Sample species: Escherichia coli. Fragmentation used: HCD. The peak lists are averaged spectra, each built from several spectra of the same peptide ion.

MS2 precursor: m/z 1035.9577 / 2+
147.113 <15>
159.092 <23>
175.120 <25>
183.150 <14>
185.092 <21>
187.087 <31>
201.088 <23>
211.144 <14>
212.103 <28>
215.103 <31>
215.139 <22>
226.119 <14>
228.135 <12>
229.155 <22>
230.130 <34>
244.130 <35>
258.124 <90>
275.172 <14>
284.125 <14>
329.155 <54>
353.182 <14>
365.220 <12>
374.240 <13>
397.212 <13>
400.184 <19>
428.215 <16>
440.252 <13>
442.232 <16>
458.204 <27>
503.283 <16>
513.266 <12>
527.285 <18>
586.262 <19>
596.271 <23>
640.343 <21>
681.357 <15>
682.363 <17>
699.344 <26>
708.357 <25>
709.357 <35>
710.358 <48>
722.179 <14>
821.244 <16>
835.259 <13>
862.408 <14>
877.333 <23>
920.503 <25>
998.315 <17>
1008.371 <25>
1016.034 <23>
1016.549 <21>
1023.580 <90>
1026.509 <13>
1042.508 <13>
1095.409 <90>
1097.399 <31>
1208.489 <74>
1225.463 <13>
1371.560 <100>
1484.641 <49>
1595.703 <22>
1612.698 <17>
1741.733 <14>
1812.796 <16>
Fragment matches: 147.11 -> y_1 +K, 275.17 -> y_2 +Q, 374.24 -> y_3 +V, 503.28 -> y_4 +E, 640.34 -> y_5 +H, 258.12 -> b_2 +AW, 458.20 -> b_4 +AE, 586.26 -> b_5 +Q, 699.34 -> b_6 +L, 862.41 -> b_7 +Y, 1595.70 -> y_12-H2O, 230.13 -> a_2, 442.23 -> int(AEQL), 159.09 -> W immonium
Leading candidate: AWAEQLYLSM(ox)C(cys)HEVQK (very strong)
Modifications: oxidation on M10 and cysteinylation on C11; Monoisotopic mass: 2069.9009 Da; Protein match: Biosynthetic arginine decarboxylase (speA, P21170); Protein positions: 446-461; Order not fixed by the main ion series: A1-W2, A3-E4, L8-C11